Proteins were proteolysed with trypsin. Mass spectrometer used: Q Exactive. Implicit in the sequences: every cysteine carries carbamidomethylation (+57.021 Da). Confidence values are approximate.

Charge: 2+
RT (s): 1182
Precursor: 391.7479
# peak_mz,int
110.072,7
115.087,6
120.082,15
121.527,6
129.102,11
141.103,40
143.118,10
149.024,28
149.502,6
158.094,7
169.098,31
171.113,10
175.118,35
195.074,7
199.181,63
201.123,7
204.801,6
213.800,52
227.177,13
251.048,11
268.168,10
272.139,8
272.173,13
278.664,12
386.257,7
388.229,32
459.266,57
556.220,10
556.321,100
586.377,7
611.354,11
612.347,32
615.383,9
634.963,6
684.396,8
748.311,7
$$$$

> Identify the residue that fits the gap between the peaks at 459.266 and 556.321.
A residue mass of 97.053, that of proline (P), matches the observed gap of 97.055.

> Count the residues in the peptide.
The peptide is 7 residues long.

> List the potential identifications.
#1 LIPAVNR | very likely, 95%

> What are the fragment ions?
y5: 556.321
a2: 199.181
y4: 459.266
internal-PA-CO: 141.103
y1: 175.118
y3: 388.229
internal-PA: 169.098
b2: 227.177
y5^2: 278.664
internal-AV: 171.113
internal-AV-CO: 143.118
y2-NH3: 272.139
y1-NH3: 158.094